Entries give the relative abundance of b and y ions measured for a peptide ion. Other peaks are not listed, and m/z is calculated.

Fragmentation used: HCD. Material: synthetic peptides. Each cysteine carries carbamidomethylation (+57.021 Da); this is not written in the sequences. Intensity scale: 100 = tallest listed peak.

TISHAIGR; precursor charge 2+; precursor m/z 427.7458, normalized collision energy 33
[640.353,100] = y6
[416.262,57] = y4
[320.680,33] = y6 2+
[277.164,26] = y5 2+
[553.320,24] = y5
[175.119,21] = y1
[345.224,14] = y3
[215.139,12] = b2
[232.140,6] = y2
[377.222,6] = y7 2+
[753.437,3] = y7
[302.171,2] = b3
[439.230,2] = b4
[510.267,2] = b5

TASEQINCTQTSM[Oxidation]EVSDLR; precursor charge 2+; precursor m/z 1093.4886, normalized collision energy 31
[288.203,100] = y2
[490.262,71] = y4
[1053.488,56] = y9
[517.225,43] = b5
[952.440,39] = y8
[1282.594,33] = y11
[589.330,29] = y5
[630.309,29] = b6
[1556.668,29] = y13
[175.119,24] = y1
[1181.547,24] = y10
[718.373,22] = y6
[389.167,19] = b4
[1442.625,18] = y12
[403.230,17] = y3
[173.092,16] = b2
[865.408,15] = y7
[260.124,8] = b3
[904.383,7] = b8

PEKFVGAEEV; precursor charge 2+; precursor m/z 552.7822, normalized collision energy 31
[494.243,100] = b9 2+
[858.436,58] = b8
[429.721,47] = b8 2+
[118.086,45] = y1
[601.334,40] = b5
[355.198,35] = b3
[729.393,33] = b7
[227.103,31] = b2
[987.478,30] = b9
[502.266,29] = b4
[878.462,22] = y8
[247.129,20] = y2
[1007.504,14] = y9
[658.356,12] = b6
[365.200,11] = b7 2+
[504.230,10] = y5
[376.171,8] = y3
[603.298,8] = y6
[750.367,4] = y7
[447.209,2] = y4